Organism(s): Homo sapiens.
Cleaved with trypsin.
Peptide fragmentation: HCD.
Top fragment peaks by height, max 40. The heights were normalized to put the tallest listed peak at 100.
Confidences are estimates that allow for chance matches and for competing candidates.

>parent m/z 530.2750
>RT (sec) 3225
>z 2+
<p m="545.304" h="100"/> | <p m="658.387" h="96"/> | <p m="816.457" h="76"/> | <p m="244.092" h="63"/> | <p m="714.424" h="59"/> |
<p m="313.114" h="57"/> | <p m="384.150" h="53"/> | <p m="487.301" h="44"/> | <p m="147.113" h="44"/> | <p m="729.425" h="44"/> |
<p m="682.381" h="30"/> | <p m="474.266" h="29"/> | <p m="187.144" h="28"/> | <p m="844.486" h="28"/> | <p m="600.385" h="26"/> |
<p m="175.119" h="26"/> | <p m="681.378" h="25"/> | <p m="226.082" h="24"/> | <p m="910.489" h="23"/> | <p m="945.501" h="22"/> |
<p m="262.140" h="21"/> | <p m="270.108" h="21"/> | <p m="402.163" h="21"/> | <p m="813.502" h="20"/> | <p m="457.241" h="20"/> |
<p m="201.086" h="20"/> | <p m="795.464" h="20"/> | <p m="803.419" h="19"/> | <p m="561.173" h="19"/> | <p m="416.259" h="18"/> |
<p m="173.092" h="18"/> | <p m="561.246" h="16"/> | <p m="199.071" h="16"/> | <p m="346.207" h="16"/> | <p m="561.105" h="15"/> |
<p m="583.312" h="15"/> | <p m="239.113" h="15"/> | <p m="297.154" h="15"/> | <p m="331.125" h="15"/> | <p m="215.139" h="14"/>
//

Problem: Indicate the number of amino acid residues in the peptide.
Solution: Residues: 10.

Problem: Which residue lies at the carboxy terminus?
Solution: That is lysine (K).

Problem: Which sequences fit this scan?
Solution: (carb)-AESALAQQAK
Certainty: 99%

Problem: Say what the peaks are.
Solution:
y1 147.113
y3 346.207
y4 474.266
y5 545.304
y6 658.387
y7 729.425
y8 816.457
y9 945.501
b2 244.092
b3 331.125
b4 402.163
y4-NH3 457.241
b2-H2O 226.082
b3-H2O 313.114
b4-H2O 384.150